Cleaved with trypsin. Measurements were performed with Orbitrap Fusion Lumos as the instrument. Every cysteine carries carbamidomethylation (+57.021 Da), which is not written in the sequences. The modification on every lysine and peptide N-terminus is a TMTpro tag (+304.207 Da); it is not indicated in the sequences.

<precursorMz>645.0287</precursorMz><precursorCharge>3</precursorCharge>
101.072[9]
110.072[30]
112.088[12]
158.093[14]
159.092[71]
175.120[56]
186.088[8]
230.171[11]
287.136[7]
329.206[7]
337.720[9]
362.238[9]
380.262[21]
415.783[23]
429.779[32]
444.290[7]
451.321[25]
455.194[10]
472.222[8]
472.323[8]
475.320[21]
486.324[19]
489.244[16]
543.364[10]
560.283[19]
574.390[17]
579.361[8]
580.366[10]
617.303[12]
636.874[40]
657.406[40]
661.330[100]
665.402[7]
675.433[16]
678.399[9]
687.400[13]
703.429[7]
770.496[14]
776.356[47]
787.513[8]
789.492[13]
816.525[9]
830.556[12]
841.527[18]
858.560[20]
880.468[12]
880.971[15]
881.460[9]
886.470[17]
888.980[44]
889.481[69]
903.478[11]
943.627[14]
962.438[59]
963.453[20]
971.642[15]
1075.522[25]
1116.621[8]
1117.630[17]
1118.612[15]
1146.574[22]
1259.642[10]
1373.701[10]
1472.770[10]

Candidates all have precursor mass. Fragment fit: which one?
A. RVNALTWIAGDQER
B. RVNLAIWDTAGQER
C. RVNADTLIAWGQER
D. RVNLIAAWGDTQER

Pick B, RVNLAIWDTAGQER. Per candidate, the matched b and y ions number 9 for A, 20 for B, 6 for C and 10 for D.

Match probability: 0.99
Peak assignments:
101.072,immonium Q
112.088,immonium R-NH3
158.093,y1-NH3
159.092,immonium W
175.120,y1
186.088,internal GQ
287.136,y2-NH3
329.206,b3-NH3^2
337.720,b3^2
429.779,b5^2
472.222,y4-NH3
486.324,b6^2
489.244,y4
543.364,b2-NH3
560.283,y5
579.361,b7^2
636.874,b8^2
657.406,b3-NH3
661.330,y6
678.399,b9-H2O^2
687.400,b9^2
770.496,b4-NH3
776.356,y7
787.513,b4
830.556,a5
841.527,b5-NH3
858.560,b5
962.438,y8
971.642,b6
1075.522,y9
1146.574,y10
1259.642,y11
1373.701,y12
1472.770,y13